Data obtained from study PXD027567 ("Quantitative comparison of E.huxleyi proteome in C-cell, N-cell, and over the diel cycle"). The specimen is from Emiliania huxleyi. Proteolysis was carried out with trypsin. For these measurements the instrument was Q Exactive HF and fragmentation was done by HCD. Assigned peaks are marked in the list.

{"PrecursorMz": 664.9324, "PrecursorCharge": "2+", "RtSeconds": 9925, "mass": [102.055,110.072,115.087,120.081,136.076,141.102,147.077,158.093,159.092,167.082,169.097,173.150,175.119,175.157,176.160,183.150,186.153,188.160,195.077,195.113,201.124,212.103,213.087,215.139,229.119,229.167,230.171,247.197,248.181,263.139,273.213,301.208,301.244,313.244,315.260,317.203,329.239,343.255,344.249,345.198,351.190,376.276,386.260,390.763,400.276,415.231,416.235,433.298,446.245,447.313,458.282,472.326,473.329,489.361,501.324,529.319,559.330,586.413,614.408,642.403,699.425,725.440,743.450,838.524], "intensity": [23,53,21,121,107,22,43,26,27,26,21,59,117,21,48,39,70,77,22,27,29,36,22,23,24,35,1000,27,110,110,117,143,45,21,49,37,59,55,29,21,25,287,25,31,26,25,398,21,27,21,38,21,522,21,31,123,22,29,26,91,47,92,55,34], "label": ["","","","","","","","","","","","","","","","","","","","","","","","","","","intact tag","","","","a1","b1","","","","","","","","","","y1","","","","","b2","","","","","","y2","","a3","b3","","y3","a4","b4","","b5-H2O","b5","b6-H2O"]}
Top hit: [TMT6plex]-ADLLTIPK[TMT6plex]
Probability correct: 0.99
Mods: a TMT 6/10/11-plex tag on the N-terminus and a TMT 6/10/11-plex tag on K8
Mass error: +1.6 ppm
Observed mass: 1327.850 Da